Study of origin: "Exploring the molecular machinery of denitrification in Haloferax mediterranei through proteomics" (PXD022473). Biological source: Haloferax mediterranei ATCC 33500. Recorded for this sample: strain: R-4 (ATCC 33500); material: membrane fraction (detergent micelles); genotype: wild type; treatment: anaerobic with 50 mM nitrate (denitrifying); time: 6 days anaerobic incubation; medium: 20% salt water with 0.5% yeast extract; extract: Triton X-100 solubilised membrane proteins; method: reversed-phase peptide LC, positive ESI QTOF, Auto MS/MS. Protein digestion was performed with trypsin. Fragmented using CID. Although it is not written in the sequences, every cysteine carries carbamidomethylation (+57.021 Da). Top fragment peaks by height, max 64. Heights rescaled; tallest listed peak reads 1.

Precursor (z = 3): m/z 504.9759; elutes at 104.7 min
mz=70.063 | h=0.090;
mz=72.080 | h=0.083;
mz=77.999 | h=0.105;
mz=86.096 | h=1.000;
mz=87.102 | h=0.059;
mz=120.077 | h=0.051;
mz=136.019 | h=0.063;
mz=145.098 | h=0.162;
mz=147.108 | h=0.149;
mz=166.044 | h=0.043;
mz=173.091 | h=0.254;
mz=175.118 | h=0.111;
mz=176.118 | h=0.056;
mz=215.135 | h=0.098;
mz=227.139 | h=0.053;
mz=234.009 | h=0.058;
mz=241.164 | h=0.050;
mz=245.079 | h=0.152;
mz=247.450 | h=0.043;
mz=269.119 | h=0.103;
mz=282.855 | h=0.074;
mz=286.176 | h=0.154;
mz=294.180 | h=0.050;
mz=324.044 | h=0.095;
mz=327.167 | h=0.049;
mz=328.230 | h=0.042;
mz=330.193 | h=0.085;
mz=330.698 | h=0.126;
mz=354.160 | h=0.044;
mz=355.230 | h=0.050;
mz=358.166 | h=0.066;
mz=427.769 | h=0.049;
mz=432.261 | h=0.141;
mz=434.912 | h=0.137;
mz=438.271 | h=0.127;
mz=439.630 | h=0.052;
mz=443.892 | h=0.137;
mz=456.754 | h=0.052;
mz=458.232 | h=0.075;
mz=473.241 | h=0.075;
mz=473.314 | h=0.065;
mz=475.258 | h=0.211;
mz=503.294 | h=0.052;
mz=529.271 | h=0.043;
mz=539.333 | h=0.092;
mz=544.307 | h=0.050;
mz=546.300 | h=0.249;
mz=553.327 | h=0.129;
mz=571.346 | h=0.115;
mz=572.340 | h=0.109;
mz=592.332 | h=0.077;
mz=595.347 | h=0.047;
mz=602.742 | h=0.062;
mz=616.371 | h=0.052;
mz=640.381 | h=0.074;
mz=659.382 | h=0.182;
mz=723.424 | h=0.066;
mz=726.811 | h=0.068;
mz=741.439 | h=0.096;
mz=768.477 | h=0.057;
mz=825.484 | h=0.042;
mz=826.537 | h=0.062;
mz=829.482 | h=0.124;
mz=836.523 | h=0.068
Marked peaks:
m/z 86.096: imm(L/I)
m/z 173.091: b2
m/z 546.300: y4
m/z 475.258: y3
m/z 659.382: y5
m/z 145.098: a2
m/z 286.176: b3
m/z 553.327: b6-H2O
m/z 829.482: y7
m/z 571.346: b6
m/z 175.118: y1
m/z 741.439: b8
m/z 330.193: y5++
m/z 458.232: y3-NH3
m/z 836.523: b9-H2O
m/z 723.424: b8-H2O
m/z 355.230: int. LALG
m/z 529.271: y4-NH3
Peptide: TAITLALGLLAK(carb)ER
Estimated confidence: 90%
Backbone bonds with an ion: 9 of 13
Protein match: Cobyrinic acid ac-diamide synthase (pta, I3R3A5)
Protein positions: 16-29
Species: Haloferax mediterranei
Neutral mass: 1511.906 Da